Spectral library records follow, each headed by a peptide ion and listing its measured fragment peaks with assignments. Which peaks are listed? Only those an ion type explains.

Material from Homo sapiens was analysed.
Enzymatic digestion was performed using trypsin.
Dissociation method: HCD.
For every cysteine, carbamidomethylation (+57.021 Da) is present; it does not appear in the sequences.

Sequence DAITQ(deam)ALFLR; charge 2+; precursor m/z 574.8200
120.081 : 3 (imm F)
159.076 : 12 (a2)
175.119 : 8 (y1)
187.071 : 18 (b2)
187.145 : 3 (int. IT-CO)
215.139 : 2 (int. IT)
231.097 : 2 (int. TQ(deam))
261.158 : 3 (int. LF)
288.203 : 2 (y2)
300.155 : 5 (b3)
302.135 : 3 (int. TQ(deam)A)
418.244 : 3 (y3-NH3)
435.272 : 5 (y3)
548.351 : 9 (y4)
619.392 : 35 (y5)
748.436 : 33 (y6)
849.481 : 100 (y7)
962.565 : 14 (y8)
Est. probability: 99%

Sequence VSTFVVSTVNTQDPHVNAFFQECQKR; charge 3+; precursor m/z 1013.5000
101.072 : 24 (imm Q)
110.072 : 48 (imm H)
120.081 : 80 (imm F)
169.097 : 11 (b2-H2O)
175.119 : 60 (y1)
187.108 : 20 (b2)
199.144 : 8 (int. VV)
201.123 : 9 (int. TV)
216.098 : 10 (int. NT)
219.149 : 11 (int. FV-CO)
221.128 : 23 (int. TF-CO)
231.113 : 13 (int. TF-H2O)
235.119 : 63 (int. PH)
244.092 : 9 (int. QD)
247.144 : 33 (int. FV)
249.122 : 37 (int. TF)
270.145 : 86 (b3-H2O)
288.155 : 8 (b3)
318.144 : 46 (int. STF-H2O)
330.183 : 8 (int. TFV-H2O)
334.186 : 8 (int. PHV)
336.155 : 21 (int. STF)
346.211 : 10 (int. FVV)
348.191 : 8 (int. TFV)
366.180 : 8 (int. AFF)
407.227 : 31 (a4)
417.214 : 45 (b4-H2O)
435.222 : 48 (b4)
516.283 : 12 (b5-H2O)
534.294 : 21 (b5)
591.303 : 12 (y4)
720.340 : 12 (y5)
782.377 : 13 (y12(2+))
822.398 : 21 (y13-NH3(2+))
830.903 : 100 (y13(2+))
848.399 : 9 (y6)
952.456 : 8 (y15(2+))
995.470 : 31 (y7)
1002.967 : 12 (y16(2+))
1142.532 : 26 (y8)
1160.051 : 8 (y19(2+))
1203.561 : 11 (y20(2+))
1213.571 : 27 (y9)
1302.629 : 11 (y22(2+))
1310.603 : 10 (y10-NH3)
1327.620 : 57 (y10)
1660.798 : 39 (y13)
Est. probability: 99%

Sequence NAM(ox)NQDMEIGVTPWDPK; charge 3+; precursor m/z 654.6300
129.103 : 35 (y1-H2O)
130.087 : 12 (y1-NH3)
147.114 : 21 (y1)
158.093 : 5 (a2)
186.089 : 6 (b2)
226.157 : 15 (y2-H2O)
240.136 : 13 (int. GVT-H2O)
244.167 : 100 (y2)
258.147 : 7 (int. GVT)
321.668 : 5 (y5(2+))
358.138 : 6 (int. NQD)
359.196 : 6 (y3)
399.170 : 87 (int. PWD)
500.218 : 39 (int. TPWD)
505.174 : 4 (int. M(ox)NQD)
545.277 : 5 (y4)
624.324 : 5 (y5-H2O)
642.330 : 77 (y5)
673.224 : 4 (b6-NH3)
743.378 : 58 (y6)
842.444 : 17 (y7)
899.468 : 79 (y8)
933.319 : 5 (b8-NH3)
950.337 : 5 (b8)
1012.550 : 12 (y9)
Est. probability: 85%